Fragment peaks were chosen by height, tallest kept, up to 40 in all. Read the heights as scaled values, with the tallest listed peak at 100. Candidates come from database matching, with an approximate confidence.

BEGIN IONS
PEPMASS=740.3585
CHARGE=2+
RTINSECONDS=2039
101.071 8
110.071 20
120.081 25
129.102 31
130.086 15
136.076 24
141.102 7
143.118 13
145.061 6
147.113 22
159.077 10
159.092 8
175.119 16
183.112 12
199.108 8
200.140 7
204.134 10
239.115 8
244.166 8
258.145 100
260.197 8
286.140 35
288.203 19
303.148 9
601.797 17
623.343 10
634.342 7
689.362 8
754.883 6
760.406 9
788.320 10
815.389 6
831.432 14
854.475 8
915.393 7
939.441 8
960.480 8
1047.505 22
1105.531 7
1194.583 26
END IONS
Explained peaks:
y1 147.113
y2 260.197
y5 623.343
y6 760.406
y7 831.432
y8 960.480
y9 1047.505
y10 1194.583
b2 286.140
y1-H2O 129.102
y1-NH3 130.086
a1 145.061
a2 258.145
imm H 110.071
imm F 120.081
First choice: D(+57.02)LFSEAHSEFLK [uncertain, 40%]; else (+57.02)-DLFSEAHSEFLK [outside chance, 30%]

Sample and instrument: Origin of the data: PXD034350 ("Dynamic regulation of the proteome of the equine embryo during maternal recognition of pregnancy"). The analysed material came from Equus caballus. Conditions of this sample: material: embryo (conceptus). The peptides result from digestion with trypsin. Fragmentation: HCD; instrument: Q Exactive HF.